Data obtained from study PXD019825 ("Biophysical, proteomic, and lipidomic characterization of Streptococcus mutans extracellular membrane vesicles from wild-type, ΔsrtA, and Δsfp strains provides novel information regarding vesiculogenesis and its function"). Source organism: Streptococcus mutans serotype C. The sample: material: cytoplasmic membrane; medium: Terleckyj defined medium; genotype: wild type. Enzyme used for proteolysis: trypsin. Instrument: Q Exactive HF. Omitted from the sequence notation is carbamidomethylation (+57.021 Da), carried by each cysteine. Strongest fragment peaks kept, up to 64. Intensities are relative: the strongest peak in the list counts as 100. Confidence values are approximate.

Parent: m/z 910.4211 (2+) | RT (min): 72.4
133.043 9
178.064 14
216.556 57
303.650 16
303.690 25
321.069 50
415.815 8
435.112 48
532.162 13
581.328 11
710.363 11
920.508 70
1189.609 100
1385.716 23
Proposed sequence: CCNPVPGDPIEGYITK
Est. probability: 90%
Modified residues: only the fixed ones
Cleavages seen: 7 of 15
From protein: GTP diphosphokinase (IGS65_007020, A0AAX1K114)
Species: Streptococcus mutans
Measured neutral mass: 1818.828 Da
Fragment annotation:
a1 133.043
b2 321.069
b3 435.112
b4 532.162
y5 581.328
y6 710.363
y8 920.508
y11 1189.609
y13 1385.716